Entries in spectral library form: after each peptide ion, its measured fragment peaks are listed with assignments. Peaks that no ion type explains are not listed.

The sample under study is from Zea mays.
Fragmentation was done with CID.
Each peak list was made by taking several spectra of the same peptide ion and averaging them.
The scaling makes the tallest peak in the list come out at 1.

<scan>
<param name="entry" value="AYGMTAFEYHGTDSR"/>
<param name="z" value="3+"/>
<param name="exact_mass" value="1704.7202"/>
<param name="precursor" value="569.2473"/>
<mz>207.11 235.10 262.15 272.10 290.11 292.12 377.17 418.18 449.20 478.22 482.70 535.24 556.23 591.75 633.27 642.28 672.30 707.80 727.30 736.31 817.84 835.36 946.39 964.40 1111.46 1182.50 1283.55</mz>
<rel>0.17 0.09 0.28 0.07 0.10 0.19 0.06 0.08 0.07 0.10 0.09 0.59 0.33 0.34 0.09 0.61 0.65 0.23 0.18 1.00 0.12 0.57 0.07 0.44 0.29 0.15 0.06</rel>
<assignment>"a2" "b2" "y2" "int. GMT-H2O" "int. GMT" "b3" "y3" "y7^2" "int. TAFE" "y4" "y8^2" "y5" "y9^2" "y10^2" "y11-H2O^2" "y11^2" "y6" "y12^2" "y13-H2O^2" "y13^2" "y14^2" "y7" "y8-H2O" "y8" "y9" "y10" "y11"</assignment>
</scan>
Estimated probability: 99%

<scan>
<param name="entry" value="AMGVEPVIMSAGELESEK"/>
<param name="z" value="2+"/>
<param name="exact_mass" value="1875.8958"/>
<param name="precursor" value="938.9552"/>
<mz>331.17 359.17 417.18 460.21 470.19 488.21 585.26 605.31 684.33 695.34 695.84 759.86 791.37 797.41 837.91 862.40 928.45 929.94 949.44 1015.49 1080.48 1193.56 1292.63 1389.67</mz>
<rel>0.30 0.42 0.11 0.32 0.16 1.00 0.08 0.16 0.47 0.54 0.62 0.43 0.28 0.42 0.26 0.28 0.11 0.21 0.63 0.10 0.57 0.20 0.10 0.55</rel>
<assignment>"a4" "b4" "int. MGVE" "a5" "b5-H2O" "b5" "b6" "y5" "b7" "y13^2" "y13^2 M+1" "y14^2" "y7" "b8" "y16^2" "y8" "b9" "p-H2O^2" "y9" "b10" "y10" "y11" "y12" "y13"</assignment>
</scan>
Estimated probability: 99%